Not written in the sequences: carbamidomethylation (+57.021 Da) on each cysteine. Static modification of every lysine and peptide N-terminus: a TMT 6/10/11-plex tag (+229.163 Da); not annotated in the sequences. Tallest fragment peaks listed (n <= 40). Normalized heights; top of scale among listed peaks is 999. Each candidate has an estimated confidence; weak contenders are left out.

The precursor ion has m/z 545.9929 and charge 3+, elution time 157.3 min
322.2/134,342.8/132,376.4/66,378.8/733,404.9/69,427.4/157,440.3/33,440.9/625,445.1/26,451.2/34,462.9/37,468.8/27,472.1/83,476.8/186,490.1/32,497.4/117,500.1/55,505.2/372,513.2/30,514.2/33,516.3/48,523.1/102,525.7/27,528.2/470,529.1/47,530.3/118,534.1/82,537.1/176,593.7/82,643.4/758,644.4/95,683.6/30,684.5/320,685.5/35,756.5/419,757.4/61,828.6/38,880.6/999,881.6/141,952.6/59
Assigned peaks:
880.6 → y8
643.4 → b4
378.8 → b5²⁺
440.9 → y8²⁺
756.5 → b5
684.5 → y6
476.8 → b7²⁺
427.4 → b6²⁺
881.6 → y8 13C
322.2 → b4²⁺
342.8 → y6²⁺
530.3 → b3
497.4 → y9²⁺
644.4 → b4 13C
757.4 → b5 13C
952.6 → b7
685.5 → y6 13C
Proposed peptides: {"DGQILPVPN[Deamidated]VVVR": "85%"}
PTMs: deamidation on N9
Calculated monoisotopic mass: 1634.9558 Da
Explained intensity: 72%
Bonds covered: 5 of 12
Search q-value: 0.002
Source protein: Protein RCC2 (RCC2, Q9P258)
Position in protein: 321-333
Protein's organism: Homo sapiens
Neutral mass: 1634.957 Da

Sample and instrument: The sample was obtained from Homo sapiens. Conditions of this sample: run type: fraction series; strain: Jurkat; material: cells; health: T-cell acute lymphoblastic leukemia cell line; time: 4 hours; tmt channels: vehicle (DMSO) x3, ALV1 1 µM, ALV2 1 µM; fraction: 21. Cleavage enzyme: trypsin. Fragmentation by CID; spectra measured on Orbitrap Fusion Lumos. Expect fragment mass errors of up to 0.5 m/z.